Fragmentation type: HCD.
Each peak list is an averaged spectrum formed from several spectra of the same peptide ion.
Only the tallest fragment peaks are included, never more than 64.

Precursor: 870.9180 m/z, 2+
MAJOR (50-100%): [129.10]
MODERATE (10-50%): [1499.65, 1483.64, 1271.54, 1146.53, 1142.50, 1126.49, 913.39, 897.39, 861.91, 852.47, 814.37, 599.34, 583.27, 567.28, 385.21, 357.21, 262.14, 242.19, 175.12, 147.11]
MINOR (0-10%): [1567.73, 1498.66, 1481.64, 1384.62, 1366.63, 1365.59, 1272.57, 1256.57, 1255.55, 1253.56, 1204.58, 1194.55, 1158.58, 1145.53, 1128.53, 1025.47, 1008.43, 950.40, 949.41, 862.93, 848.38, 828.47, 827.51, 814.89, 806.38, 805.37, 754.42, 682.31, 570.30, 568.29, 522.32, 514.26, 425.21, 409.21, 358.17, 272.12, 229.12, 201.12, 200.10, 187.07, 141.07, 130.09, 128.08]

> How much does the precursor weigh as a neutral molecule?
It is 1739.821 Da, since (m/z − 1.00728) × 2 gives that value.

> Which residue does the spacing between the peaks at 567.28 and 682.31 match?
Subtraction gives 115.03, which matches the residue mass of aspartate (D) (115.03).

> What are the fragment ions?
| m/z | ion |
|---|---|
| 129.10 | y1-H2O |
| 1499.65 | y13 |
| 357.21 | b3 |
| 861.91 | prec-H2O^2+ |
| 147.11 | y1 |
| 567.28 | y5 |
| 1142.50 | y10 |
| 242.19 | b2 |
| 262.14 | y2 |
| 913.39 | y8 |
| 1271.54 | y11 |
| 814.37 | y14^2+ |
| 599.34 | b5 |
| 130.09 | y1-NH3 |
| 1384.62 | y12 |
| 1481.64 | y13-H2O |
| 805.37 | y14-H2O^2+ |
| 682.31 | y6 |
| 568.29 | y5 13C |
| 409.21 | y3 |
| 358.17 | int(DLE) |
| 1366.63 | y12-H2O |
| 814.89 | y14^2+ 13C |

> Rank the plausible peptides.
LKDLETQS(+15.99)QDGTFDK
Confidence: 99%

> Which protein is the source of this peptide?
Small ribosomal subunit protein uS2 (rpsB, P0A7V0), residues 114 to 128.

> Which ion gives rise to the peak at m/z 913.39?
m/z: 913.39 | Ion: y8 | Description: the last 8 residues (SQDGTFDK), charge 1+

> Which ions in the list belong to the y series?
y1, y2, y3, y5, y6, y8, y10, y11, y12, y13 and y14.